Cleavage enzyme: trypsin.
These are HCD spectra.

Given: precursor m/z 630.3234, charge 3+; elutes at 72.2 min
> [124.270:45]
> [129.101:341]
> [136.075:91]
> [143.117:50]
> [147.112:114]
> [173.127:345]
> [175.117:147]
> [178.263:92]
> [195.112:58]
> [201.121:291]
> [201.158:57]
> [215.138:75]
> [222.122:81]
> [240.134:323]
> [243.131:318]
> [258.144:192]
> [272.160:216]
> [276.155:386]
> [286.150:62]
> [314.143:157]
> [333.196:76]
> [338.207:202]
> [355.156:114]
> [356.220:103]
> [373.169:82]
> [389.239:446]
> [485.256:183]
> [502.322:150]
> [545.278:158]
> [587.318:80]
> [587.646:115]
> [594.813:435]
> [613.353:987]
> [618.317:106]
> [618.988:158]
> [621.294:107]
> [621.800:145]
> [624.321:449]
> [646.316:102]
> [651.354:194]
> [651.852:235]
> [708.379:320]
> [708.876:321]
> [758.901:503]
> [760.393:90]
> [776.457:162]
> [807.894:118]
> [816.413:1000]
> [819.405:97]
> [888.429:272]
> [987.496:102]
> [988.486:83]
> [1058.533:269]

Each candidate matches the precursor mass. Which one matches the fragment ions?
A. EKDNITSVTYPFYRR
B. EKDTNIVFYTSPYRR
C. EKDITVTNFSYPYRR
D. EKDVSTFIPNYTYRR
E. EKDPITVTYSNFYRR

B; EKDTNIVFYTSPYRR. Count the b and y ions that match: 7 for A, 9 for B, 6 for C, 6 for D and 5 for E.

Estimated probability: 99%
What each peak is: y1+ 175.12; y8++ 545.28; y9++ 594.81; y10++ 651.35; y11++ 708.38; y12++ 758.90; y13++ 816.41; b2+ 258.14; b3+ 373.17; y13-NH3++ 807.89; b2-H2O+ 240.13; b3-H2O+ 355.16; precursor-H2O+++ 624.32; imm Y 136.08; y10++ isotope 651.85; y11++ isotope 708.88